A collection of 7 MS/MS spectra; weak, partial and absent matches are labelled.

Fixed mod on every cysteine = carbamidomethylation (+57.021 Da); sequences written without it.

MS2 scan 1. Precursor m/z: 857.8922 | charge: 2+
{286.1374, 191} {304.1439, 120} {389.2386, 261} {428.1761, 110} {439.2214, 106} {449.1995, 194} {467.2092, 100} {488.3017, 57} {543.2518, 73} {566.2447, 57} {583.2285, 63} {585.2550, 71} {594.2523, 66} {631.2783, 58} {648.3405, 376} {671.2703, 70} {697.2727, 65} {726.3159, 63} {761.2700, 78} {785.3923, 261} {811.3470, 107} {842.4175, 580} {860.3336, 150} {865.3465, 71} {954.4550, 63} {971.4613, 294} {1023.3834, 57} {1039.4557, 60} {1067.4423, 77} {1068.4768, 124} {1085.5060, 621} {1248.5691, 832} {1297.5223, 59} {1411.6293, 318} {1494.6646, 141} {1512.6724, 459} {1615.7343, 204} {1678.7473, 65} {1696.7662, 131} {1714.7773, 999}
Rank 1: TTTYYNEGHCVLEK
Est. probability: 99%
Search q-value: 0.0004
Precursor neutral mass: 1713.770 Da
Annotation: 286.1374 is b3-H2O, 389.2386 is y3, 439.2214 is a4, 449.1995 is b4-H2O, 467.2092 is b4, 488.3017 is y4, 543.2518 is y9(2+), 648.3405 is y5, 726.3159 is b6-H2O, 785.3923 is y6, 842.4175 is y7, 971.4613 is y8, 1067.4423 is b9, 1068.4768 is y9-NH3, 1085.5060 is y9, 1248.5691 is y10, 1411.6293 is y11, 1494.6646 is y12-H2O, 1512.6724 is y12, 1714.7773 is p

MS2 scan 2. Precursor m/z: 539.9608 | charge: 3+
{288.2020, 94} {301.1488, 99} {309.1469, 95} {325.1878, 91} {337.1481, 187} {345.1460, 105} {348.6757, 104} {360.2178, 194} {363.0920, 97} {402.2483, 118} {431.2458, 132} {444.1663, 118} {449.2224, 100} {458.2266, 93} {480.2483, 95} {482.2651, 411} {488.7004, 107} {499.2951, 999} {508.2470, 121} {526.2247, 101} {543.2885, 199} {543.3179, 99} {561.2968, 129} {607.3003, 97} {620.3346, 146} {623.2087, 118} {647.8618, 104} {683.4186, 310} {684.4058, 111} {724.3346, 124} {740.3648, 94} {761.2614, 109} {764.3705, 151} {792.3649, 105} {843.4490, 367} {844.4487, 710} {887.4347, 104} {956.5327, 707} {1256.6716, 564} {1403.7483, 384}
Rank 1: TLFGDKLCAIPNLR
Est. probability: 99%
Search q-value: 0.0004
Precursor neutral mass: 1616.861 Da
Annotation: 288.2020 is y2, 301.1488 is internal-GDK, 325.1878 is internal-IPN, 402.2483 is y3, 482.2651 is y4-NH3, 499.2951 is y4, 620.3346 is y11-NH3(2+), 683.4186 is y6, 843.4490 is y7, 956.5327 is y8, 1256.6716 is y11, 1403.7483 is y12

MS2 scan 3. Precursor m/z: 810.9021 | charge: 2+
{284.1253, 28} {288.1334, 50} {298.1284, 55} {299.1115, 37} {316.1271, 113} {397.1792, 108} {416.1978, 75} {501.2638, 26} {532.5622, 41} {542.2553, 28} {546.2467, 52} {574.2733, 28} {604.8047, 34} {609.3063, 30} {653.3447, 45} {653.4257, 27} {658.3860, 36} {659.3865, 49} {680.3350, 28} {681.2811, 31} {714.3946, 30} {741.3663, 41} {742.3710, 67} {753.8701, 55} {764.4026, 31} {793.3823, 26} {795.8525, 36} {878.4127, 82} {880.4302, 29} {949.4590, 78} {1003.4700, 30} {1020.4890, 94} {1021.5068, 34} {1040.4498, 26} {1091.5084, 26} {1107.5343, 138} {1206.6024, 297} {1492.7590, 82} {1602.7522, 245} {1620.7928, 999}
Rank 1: GAR(cit)EVASTPASSFPSR
Est. probability: 25%
Could also be: GAREVASTPASSFPSR with an M+1 precursor - 15%
The extra dalton could be deamidation or an isotope peak.
Precursor neutral mass: 1619.790 Da
Annotation for the first candidate: 397.1792 is b4-H2O, 416.1978 is y8-NH3(2+), 680.3350 is y6, 949.4590 is y9, 1107.5343 is y11, 1206.6024 is y12, 1492.7590 is y14, 1620.7928 is p

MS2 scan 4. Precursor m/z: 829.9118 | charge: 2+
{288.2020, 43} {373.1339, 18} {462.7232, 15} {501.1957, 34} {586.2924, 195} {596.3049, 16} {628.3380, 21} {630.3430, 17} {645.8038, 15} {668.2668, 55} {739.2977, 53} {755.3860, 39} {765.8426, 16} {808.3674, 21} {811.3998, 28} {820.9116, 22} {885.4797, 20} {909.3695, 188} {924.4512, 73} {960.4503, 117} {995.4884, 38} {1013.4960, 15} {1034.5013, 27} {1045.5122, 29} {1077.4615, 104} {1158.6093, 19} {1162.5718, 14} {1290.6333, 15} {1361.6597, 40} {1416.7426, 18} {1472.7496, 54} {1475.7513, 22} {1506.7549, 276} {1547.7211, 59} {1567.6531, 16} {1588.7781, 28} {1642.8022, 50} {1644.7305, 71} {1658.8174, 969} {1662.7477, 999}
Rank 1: AN(deam)GEKICEKPQDIR
Est. probability: 85%
Precursor neutral mass: 1657.809 Da
Annotation: 288.2020 is y2, 373.1339 is b4, 596.3049 is b6-H2O, 628.3380 is y5, 820.9116 is p-H2O(2+), 885.4797 is y7, 1045.5122 is y8, 1158.6093 is y9, 1472.7496 is y12, 1658.8174 is p

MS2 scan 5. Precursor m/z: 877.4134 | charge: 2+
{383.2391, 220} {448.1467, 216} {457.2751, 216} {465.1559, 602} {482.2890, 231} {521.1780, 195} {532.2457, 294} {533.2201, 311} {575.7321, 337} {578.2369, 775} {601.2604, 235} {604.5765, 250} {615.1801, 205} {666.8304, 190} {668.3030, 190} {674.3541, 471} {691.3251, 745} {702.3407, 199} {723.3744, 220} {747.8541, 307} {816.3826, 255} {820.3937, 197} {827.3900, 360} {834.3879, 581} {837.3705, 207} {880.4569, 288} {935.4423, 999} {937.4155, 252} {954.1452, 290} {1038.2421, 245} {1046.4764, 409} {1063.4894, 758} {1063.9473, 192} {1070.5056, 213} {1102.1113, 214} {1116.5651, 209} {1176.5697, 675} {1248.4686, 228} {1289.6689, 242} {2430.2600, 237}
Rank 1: DFN(deam)SIIQTCSGNIQR
Est. probability: 80%
Precursor neutral mass: 1752.812 Da
Annotation: 465.1559 is b4, 532.2457 is y9(2+), 578.2369 is b5, 674.3541 is y6, 691.3251 is b6, 816.3826 is y7-H2O, 834.3879 is y7, 935.4423 is y8, 1046.4764 is y9-NH3, 1063.4894 is y9, 1176.5697 is y10, 1289.6689 is y11

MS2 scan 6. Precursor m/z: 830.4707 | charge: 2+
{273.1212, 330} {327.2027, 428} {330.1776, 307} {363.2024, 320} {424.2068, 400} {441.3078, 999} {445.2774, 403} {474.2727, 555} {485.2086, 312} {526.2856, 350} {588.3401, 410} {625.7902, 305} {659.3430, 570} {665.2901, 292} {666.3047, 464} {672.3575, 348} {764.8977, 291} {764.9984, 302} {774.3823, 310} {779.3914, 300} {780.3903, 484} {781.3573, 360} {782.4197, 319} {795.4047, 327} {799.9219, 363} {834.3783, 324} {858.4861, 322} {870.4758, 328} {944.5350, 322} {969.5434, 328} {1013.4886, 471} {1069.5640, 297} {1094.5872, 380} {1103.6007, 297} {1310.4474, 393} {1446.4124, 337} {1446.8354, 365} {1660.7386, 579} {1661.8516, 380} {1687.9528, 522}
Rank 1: NVIFSPLSITM(ox)PLVL
Est. probability: 70%
Could also be: NVIFSP(ox)LSITMPLVL - 10%
The fragments leave the site open.
Precursor neutral mass: 1658.927 Da
Annotation for the first candidate: 327.2027 is b3, 441.3078 is y4, 474.2727 is b4, 588.3401 is y5, 858.4861 is b8, 1446.8354 is y13

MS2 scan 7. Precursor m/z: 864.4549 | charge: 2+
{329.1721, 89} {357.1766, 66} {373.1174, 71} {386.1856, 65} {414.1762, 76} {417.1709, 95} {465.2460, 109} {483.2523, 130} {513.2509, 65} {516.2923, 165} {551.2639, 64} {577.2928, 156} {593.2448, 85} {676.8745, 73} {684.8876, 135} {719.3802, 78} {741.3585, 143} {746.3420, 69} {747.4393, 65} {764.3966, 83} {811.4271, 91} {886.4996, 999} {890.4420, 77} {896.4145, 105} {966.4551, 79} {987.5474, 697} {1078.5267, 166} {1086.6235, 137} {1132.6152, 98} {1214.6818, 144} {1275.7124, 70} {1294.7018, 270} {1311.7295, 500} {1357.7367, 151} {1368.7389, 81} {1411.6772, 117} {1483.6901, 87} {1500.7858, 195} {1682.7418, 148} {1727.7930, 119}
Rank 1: DIMGPQVTPVLSVDTR
Est. probability: 90%
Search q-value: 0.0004
Precursor neutral mass: 1726.895 Da
Annotation: 577.2928 is y5, 684.8876 is y13(2+), 741.3585 is b7, 886.4996 is y8, 987.5474 is y9, 1086.6235 is y10, 1214.6818 is y11, 1294.7018 is y12-NH3, 1311.7295 is y12, 1368.7389 is y13

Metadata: Taxon: Mus musculus. Proteolysis: trypsin. Note that the instrument was timsTOF Pro. Processing: isotope clusters collapsed and converted to charge 1; other peaks left as measured.